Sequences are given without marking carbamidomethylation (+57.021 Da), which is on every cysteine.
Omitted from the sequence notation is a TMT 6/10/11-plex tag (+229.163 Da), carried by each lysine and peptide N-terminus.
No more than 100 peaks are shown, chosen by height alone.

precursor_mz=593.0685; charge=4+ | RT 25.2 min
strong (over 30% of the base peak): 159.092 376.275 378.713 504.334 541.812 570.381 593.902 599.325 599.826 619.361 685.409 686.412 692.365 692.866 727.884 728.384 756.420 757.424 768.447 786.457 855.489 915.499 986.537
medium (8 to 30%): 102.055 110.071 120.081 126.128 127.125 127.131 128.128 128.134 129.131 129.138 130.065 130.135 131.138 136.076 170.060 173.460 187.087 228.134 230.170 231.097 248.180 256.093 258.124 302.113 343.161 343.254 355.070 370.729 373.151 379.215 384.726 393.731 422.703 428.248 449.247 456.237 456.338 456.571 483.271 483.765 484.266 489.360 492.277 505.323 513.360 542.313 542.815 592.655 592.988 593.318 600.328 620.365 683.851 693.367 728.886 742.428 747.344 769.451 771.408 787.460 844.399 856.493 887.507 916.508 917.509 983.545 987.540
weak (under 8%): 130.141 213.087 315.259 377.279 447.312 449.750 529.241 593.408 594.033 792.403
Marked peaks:
376.275 → y1 +K
504.334 → y2 +Q
619.361 → y3 +D
756.420 → y4 +H
378.713 → y4 2+
855.489 → y5 +V
428.248 → y5 2+
983.545 → y6 +Q
492.277 → y6 2+
541.812 → y7 2+ +V
599.325 → y8 2+ +D
692.365 → y9 2+ +W
727.884 → y10 2+ +A
792.403 → y11 2+ +E
343.254 → b1 +I
456.338 → b2 +I
513.360 → b3 +G
570.381 → b4 +G
685.409 → b5 +D
786.457 → b6 +T
915.499 → b7 +E
986.537 → b8 +A
483.271 → y6-H2O 2+
483.765 → y6-NH3 2+
683.851 → y9-NH3 2+
768.447 → b6-H2O
315.259 → a1
887.507 → a7
213.087 → int(TE-H2O)
228.134 → int(VQ)
231.097 → int(TE)
258.124 → int(AW)
302.113 → int(WD)
343.161 → int(DVQ)
373.151 → int(AWD)
529.241 → int(WDVQ)
102.055 → imm E
110.071 → imm H
159.092 → imm W
230.170 → intact tag
126.128 → reporter
127.125 → reporter
127.131 → reporter
128.128 → reporter
128.134 → reporter
129.131 → reporter
129.138 → reporter
130.135 → reporter
130.141 → reporter
131.138 → reporter
377.279 → y1 13C
379.215 → y4 2+ 13C
484.266 → y6-NH3 2+ 13C
542.313 → y7 2+ 13C
542.815 → y7 2+ 13C2
599.826 → y8 2+ 13C
600.328 → y8 2+ 13C2
620.365 → y3 13C
686.412 → b5 13C
692.866 → y9 2+ 13C
693.367 → y9 2+ 13C2
728.384 → y10 2+ 13C
728.886 → y10 2+ 13C2
757.424 → y4 13C
769.451 → b6-H2O 13C
787.460 → b6 13C
856.493 → y5 13C
916.508 → b7 13C
917.509 → b7 13C2
987.540 → b8 13C
Possible sequences:
1. IIGGDTEAWDVQVHDQK	99%
Modified residues: only the fixed ones
Chemical formula: C99[13C]8H167N25[15N]2O33
Calculated monoisotopic mass: 2368.2429 Da
Error: +0.9 ppm
Cleavages seen: 16 of 16
Species: Homo sapiens
Order not shown by the fragments: none

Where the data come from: The sample is from Homo sapiens. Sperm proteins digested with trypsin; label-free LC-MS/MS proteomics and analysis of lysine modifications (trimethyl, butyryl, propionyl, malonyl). Experimental condition: material: sperm from semen; clinical group: normal. Proteins were subjected to digestion with trypsin. Fragmentation by HCD; spectra measured on Orbitrap Fusion.